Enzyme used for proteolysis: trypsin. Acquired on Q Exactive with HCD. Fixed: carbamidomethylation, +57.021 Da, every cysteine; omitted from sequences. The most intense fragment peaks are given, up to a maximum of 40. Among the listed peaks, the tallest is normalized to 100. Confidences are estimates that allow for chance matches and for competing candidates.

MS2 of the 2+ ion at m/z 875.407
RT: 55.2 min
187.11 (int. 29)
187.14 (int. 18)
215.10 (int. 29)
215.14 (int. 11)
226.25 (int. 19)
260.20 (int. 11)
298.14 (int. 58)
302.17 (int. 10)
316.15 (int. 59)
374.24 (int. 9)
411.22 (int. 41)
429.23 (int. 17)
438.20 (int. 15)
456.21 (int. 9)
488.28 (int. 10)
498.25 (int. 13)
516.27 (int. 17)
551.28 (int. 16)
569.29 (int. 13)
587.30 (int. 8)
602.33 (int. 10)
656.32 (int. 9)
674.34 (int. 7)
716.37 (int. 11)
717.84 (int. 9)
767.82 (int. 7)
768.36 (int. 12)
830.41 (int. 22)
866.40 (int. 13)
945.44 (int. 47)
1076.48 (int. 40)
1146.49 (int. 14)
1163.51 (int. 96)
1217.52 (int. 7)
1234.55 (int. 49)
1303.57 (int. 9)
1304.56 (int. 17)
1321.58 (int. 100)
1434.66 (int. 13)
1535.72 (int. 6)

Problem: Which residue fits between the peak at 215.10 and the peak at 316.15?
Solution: Subtraction gives 101.05, which matches the residue mass of threonine (T) (101.05).

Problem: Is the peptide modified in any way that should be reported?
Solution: The answer is no.

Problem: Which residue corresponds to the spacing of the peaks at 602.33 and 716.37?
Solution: They sit 114.04 apart, and that matches asparagine (N) (residue mass 114.04).

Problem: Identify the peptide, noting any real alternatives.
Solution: DVTLSASMDNNNNNIK
Certainty: confident

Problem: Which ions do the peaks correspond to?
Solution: 260.20 [y2] | 374.24 [y3] | 488.28 [y4] | 602.33 [y5] | 716.37 [y6] | 830.41 [y7] | 945.44 [y8] | 1076.48 [y9] | 1163.51 [y10] | 1234.55 [y11] | 1321.58 [y12] | 1434.66 [y13] | 717.84 [y13^2+] | 1535.72 [y14] | 768.36 [y14^2+] | 215.10 [b2] | 316.15 [b3] | 429.23 [b4] | 516.27 [b5] | 587.30 [b6] | 674.34 [b7] | 1146.49 [y10-NH3] | 1217.52 [y11-NH3] | 1303.57 [y12-H2O] | 1304.56 [y12-NH3] | 298.14 [b3-H2O] | 411.22 [b4-H2O] | 498.25 [b5-H2O] | 569.29 [b6-H2O] | 656.32 [b7-H2O] | 187.11 [a2] | 866.40 [parent-H2O^2+] | 187.14 [int(TL-CO)] | 215.14 [int(TL)] | 302.17 [int(TLS)]

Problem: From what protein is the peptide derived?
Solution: Omega-hydroxypalmitate O-feruloyl transferase (HHT1, Q94CD1), residues 10 to 25.